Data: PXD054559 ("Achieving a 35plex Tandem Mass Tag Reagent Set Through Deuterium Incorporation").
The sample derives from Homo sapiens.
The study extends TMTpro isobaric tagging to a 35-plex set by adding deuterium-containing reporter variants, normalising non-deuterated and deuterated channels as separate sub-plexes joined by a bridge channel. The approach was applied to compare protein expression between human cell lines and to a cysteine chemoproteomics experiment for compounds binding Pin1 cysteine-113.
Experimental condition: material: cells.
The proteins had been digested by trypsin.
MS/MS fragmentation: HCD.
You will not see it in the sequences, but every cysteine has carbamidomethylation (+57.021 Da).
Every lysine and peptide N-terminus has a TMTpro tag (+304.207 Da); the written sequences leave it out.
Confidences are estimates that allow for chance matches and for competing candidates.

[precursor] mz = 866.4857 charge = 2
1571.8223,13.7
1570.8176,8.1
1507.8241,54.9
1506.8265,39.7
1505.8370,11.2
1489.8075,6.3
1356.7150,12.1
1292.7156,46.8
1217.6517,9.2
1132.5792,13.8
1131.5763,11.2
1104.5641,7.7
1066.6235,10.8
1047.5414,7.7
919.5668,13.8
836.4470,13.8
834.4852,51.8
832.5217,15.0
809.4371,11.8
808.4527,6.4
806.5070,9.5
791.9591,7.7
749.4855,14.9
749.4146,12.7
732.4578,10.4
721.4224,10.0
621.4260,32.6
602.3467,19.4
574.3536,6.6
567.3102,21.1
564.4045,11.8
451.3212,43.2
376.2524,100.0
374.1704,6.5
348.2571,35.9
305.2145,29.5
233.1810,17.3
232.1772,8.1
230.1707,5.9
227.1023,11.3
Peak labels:
* 227.1023 = PE internal
* 305.2145 = tag ion
* 348.2571 = a1
* 374.1704 = PEF internal
* 376.2524 = b1
* 451.3212 = y1
* 564.4045 = y2
* 574.3536 = a3
* 602.3467 = b3
* 621.4260 = y3
* 721.4224 = a4
* 732.4578 = y4-17
* 749.4146 = b4
* 749.4855 = y4
* 808.4527 = a5
* 832.5217 = y5-64
* 834.4852 = precursor-64(2+)
* 836.4470 = b5
* 1047.5414 = b7-64
* 1066.6235 = y7-64
* 1104.5641 = b8-64
* 1217.6517 = b9-64
* 1292.7156 = y9-64
* 1356.7150 = y9
Proposed peptide: APEFSM[Oxidation]QGLK
Reliability: 99%
Other candidates: -
Mods: oxidation on M6; Formula: C65[13C]14H128N14[15N]4O22S; Calculated mass: 1730.9522 Da; Mass error: +2.7 ppm; Bond coverage: 8 of 9; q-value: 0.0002; Taxon: Homo sapiens; Observed mass: 1730.957 Da; Order taken from the database: P2-E3